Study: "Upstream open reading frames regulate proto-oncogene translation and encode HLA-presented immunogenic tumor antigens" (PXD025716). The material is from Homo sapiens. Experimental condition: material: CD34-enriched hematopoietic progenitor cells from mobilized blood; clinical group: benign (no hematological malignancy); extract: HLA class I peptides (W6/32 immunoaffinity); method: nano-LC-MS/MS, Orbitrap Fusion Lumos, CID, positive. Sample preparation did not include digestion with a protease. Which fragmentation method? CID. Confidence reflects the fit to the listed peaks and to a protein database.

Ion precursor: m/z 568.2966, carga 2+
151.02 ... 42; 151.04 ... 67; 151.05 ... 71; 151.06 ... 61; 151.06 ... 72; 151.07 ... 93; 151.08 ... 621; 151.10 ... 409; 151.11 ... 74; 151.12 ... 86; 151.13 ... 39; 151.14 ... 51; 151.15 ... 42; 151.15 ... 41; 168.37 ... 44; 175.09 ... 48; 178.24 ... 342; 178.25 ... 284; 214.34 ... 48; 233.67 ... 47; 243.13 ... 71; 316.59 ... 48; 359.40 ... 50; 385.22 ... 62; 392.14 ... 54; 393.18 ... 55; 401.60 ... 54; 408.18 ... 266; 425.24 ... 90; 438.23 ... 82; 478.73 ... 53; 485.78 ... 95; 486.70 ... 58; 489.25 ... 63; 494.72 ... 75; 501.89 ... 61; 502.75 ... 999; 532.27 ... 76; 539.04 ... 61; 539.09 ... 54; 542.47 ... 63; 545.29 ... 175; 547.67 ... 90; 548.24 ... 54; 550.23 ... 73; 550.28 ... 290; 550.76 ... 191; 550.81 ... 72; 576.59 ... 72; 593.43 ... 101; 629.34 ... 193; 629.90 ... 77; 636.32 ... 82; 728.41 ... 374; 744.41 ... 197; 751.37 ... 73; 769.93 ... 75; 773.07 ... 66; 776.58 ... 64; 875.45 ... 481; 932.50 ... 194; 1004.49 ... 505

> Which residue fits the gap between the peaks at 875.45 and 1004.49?
For a gap of 129.04, the match is glutamate (E), with residue mass 129.04.

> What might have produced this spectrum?
DIRLMVM(ox)EI
Posterior probability: 99%

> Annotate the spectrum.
[(243.13, "y2-H2O"), (385.22, "b3"), (408.18, "y3"), (438.23, "b7²⁺"), (502.75, "b8²⁺"), (629.34, "b5"), (728.41, "b6"), (751.37, "y6"), (875.45, "b7"), (1004.49, "b8")]

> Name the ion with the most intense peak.
The annotation at m/z 502.75 is b8²⁺, which stands for the first 8 residues (DIRLMVME), charge 2+.

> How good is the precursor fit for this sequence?
Calculated m/z: 568.2961; error: +0.8 ppm.

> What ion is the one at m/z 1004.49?
m/z 1004.49, ion b8, the first 8 residues (DIRLMVME), charge 1+.

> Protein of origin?
Proteasome activator complex subunit 1 (PSME1, Q06323), residues 211 to 219.